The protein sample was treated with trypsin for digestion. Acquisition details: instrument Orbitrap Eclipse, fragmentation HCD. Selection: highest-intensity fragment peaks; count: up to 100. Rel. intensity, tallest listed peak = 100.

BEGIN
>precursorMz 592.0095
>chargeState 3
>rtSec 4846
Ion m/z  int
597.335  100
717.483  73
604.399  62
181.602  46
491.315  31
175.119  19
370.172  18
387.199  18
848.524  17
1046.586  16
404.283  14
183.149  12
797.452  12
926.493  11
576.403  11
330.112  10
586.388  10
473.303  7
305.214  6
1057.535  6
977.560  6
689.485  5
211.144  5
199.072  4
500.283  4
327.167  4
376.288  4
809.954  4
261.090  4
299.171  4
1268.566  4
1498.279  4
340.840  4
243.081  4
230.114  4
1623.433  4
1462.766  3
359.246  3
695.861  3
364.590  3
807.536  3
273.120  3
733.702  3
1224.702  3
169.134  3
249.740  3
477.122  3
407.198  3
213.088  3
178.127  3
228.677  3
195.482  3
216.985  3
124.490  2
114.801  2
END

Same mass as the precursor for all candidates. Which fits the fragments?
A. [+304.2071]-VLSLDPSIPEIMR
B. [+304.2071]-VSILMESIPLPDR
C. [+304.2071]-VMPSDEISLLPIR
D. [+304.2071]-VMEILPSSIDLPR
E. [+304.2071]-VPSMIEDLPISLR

Answer: B ([+304.2071]-VSILMESIPLPDR).

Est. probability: 99%
Assigned peaks:
175.12	y1
183.15	internal IP-CO
211.14	internal IP
213.09	internal PD
243.08	internal ME-H2O
261.09	internal ME
273.12	y2-NH3
299.17	y5(2+)
305.21	cleaved tag
370.17	y3-NH3
376.29	a1
387.20	y3
404.28	b1
473.30	b2-H2O
491.32	b2
500.28	y4
576.40	a3
586.39	b3-H2O
597.34	y5
604.40	b3
689.49	a4
717.48	b4
797.45	y7
848.52	b5
926.49	y8
977.56	b6
1046.59	b7-H2O
1057.54	y9